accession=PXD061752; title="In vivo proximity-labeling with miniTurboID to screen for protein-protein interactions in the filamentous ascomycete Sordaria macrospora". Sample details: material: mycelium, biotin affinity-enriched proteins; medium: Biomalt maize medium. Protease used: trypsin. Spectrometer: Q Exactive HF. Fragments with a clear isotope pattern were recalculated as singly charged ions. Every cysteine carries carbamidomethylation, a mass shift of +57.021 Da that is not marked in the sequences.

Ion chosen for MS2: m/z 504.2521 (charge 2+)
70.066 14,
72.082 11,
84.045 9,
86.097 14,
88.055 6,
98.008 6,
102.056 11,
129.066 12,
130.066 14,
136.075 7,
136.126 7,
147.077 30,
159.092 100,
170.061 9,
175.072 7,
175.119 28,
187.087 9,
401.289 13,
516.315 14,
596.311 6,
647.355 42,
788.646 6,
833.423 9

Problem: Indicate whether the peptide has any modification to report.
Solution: No, nothing to report.

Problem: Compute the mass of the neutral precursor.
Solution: Subtract 1.00728 from the m/z and multiply the result by 2: 1006.490 Da.

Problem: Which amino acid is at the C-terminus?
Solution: The residue is arginine (R).

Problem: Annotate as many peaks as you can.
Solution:
175.119 → y1 +R
401.289 → y3 +LL
516.315 → y4 +D
647.355 → y5 +M
833.423 → y6 +W
175.072 → b2 +SS
147.077 → a2
86.097 → Imm-L/I
159.092 → Imm-W

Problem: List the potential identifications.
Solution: SSWMDLLR [almost certain]

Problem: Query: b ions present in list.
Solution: b2.